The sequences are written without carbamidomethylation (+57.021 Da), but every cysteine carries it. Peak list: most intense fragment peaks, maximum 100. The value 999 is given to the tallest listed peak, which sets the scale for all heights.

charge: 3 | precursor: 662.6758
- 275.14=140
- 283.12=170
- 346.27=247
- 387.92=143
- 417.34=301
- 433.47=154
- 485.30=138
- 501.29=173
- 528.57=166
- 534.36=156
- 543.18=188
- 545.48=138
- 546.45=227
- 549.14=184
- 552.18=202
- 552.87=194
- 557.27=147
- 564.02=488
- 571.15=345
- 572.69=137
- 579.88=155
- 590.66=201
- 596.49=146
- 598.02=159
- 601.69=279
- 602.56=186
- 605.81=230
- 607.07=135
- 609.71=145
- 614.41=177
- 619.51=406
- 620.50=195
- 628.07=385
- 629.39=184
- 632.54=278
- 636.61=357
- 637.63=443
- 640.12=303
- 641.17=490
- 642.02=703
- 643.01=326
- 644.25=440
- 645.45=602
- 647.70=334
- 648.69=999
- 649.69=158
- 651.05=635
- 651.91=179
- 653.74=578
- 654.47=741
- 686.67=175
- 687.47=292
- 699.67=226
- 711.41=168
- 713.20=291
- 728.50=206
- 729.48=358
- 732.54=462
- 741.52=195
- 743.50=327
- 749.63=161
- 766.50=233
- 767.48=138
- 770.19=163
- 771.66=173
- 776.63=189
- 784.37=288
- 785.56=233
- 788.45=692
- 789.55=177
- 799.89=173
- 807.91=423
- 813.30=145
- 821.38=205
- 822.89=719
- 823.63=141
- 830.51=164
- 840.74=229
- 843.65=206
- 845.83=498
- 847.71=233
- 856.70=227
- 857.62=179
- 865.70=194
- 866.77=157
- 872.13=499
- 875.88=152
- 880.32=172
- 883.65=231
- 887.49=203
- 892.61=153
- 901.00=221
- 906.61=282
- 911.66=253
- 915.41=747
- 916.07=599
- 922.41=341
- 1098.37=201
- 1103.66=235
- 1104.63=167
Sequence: (carb)-LSGAEIVAVTDVNQEAAQK
Confidence: 0.80
Not ruled out: none
Fragment annotation: [(275.14, "y2"), (283.12, "b3-H2O"), (346.27, "y3"), (417.34, "y4"), (501.29, "b5"), (546.45, "y5"), (552.18, "y10++"), (614.41, "b6"), (637.63, "y12++"), (743.50, "y14++"), (784.37, "b8"), (788.45, "y7"), (789.55, "y7 isotope"), (807.91, "y15++"), (843.65, "y16++"), (856.70, "b17++"), (872.13, "y17++"), (887.49, "y8"), (915.41, "y18++"), (1103.66, "y10"), (1104.63, "y10 isotope")]

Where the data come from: Taxon: Bacillus subtilis subsp. subtilis str. 168. The protease here was trypsin. The spectra were recorded with CID fragmentation. Fragment masses are of low resolution, good to about 0.5 m/z.